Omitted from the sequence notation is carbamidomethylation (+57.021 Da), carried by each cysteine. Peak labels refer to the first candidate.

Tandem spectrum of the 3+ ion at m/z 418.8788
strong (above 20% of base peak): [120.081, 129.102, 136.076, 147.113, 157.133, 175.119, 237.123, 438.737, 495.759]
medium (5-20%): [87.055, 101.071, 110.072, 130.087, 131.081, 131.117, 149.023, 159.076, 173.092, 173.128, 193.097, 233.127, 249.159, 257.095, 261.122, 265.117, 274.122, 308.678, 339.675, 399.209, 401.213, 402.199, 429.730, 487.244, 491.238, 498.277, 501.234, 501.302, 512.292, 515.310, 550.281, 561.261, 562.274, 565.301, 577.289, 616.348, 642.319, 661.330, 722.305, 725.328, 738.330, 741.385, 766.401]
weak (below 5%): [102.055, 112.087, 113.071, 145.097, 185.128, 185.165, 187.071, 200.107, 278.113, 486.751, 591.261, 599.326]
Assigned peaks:
ion	m/z
a2	237.123
y8^2	495.759
y7^2	438.737
immonium Y	136.076
y1	175.119
b2	265.117
y8-NH3^2	487.244
y4	515.310
y9^2	577.289
b6-H2O	722.305
int PY-CO	233.127
y4-NH3	498.277
y5	616.348
immonium N	87.055
y5^2	308.678
int PY	261.122
y7-H2O^2	429.730
immonium R-NH3	112.087
int YN	278.113
y8-H2O^2	486.751
y5-NH3	599.326
Possible identities:
1) TYNPYTPSRR: very strong
Molecular formula: C55H83N17O17
Error: -0.6 ppm
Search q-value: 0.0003
Observed mass: 1253.615 Da
Residues whose order the peaks leave open: P4-Y5, P7-R9

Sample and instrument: Proteolytic enzyme: trypsin.